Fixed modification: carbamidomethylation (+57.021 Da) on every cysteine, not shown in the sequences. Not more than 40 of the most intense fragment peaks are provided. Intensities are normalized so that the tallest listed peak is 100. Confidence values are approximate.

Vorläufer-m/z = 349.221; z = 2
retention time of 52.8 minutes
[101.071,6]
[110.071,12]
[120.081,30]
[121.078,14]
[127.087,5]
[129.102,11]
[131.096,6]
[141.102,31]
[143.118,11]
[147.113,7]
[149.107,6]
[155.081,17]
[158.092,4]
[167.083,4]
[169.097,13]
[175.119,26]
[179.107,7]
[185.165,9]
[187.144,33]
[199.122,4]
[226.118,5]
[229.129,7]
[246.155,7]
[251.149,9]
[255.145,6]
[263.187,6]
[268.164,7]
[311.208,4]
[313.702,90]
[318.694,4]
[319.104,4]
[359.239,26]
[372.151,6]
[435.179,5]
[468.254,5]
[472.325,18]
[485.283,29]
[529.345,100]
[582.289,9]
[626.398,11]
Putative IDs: {"APGIIAR": "99%"}
Mods: none | Formula: C31H56N10O8 | Calculated monoisotopic mass: 696.4283 Da | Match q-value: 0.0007 | Protein: ATP synthase subunit alpha (atp1, Q1XGA4) | Residues: 139-145 | Taxon: Physcomitrium patens | Observed mass: 696.427 Da
Matched peaks: y1 at 175.119; y2 at 246.155; y3 at 359.239; y4 at 472.325; y5 at 529.345; y6 at 626.398; y6^2 at 313.702; b2 at 169.097; b3 at 226.118; y1-NH3 at 158.092; y2-NH3 at 229.129; a2 at 141.102; PG-CO internal at 127.087; PG internal at 155.081; PGI internal at 268.164

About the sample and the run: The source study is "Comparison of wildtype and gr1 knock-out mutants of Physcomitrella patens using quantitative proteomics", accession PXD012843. Origin (species): Physcomitrium patens. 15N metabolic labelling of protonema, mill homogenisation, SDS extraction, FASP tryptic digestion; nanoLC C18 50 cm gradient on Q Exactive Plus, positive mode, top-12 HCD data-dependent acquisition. The sample: material: protonema; treatment: low light; mixed genotypes: wild type background (plastid roGFP2 sensor line) and gr1 knockout. Enzymatic digestion was performed using trypsin. Precursors were fragmented using HCD.